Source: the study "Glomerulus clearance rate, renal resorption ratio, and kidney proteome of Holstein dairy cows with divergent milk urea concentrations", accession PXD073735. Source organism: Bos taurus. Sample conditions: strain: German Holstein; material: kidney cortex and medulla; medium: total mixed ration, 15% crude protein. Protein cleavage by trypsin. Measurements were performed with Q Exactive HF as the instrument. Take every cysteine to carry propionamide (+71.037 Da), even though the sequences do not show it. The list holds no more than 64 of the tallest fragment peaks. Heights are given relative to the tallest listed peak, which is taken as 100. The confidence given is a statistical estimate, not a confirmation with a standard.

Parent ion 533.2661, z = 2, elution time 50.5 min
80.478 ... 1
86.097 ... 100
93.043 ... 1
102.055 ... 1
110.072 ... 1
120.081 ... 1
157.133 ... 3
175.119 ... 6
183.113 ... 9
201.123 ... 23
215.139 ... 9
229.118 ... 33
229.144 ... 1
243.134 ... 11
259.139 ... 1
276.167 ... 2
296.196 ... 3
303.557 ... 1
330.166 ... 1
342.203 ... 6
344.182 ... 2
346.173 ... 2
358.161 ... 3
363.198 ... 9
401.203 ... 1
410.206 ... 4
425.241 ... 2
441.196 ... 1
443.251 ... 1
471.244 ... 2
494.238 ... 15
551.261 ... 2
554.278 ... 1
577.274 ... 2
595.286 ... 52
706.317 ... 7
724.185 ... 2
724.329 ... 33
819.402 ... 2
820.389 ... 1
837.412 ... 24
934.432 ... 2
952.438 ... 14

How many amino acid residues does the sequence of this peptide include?
A total of 9 residues.

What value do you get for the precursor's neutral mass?
1064.518 Da. Working: subtract the proton mass 1.00728 from the m/z, then multiply by 2.

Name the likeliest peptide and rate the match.
LDLETMSTR
Reliability: firm

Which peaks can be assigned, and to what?
175.119 y1
276.167 y2
363.198 y3
494.238 y4
595.286 y5
724.329 y6
837.412 y7
952.438 y8
229.118 b2
342.203 b3
471.244 b4
259.139 y2-NH3
346.173 y3-NH3
577.274 y5-H2O
706.317 y6-H2O
819.402 y7-H2O
820.389 y7-NH3
410.206 y7-H2O²⁺
934.432 y8-H2O
554.278 b5-H2O
201.123 a2
443.251 a4
215.139 internal LE-CO
243.134 internal LE
344.182 internal LET
358.161 internal DLE
86.097 L/I immonium
102.055 E immonium

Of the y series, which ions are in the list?
y1, y2, y3, y4, y5, y6, y7 and y8.

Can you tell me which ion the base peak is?
m/z 86.097 is L/I immonium: the immonium ion of leucine or isoleucine.

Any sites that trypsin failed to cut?
No site was missed.

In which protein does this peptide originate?
UDP-glucuronosyltransferase (LOC100140261, A0A3Q1M7T0), residues 418 to 426 (shared; other genes: 2).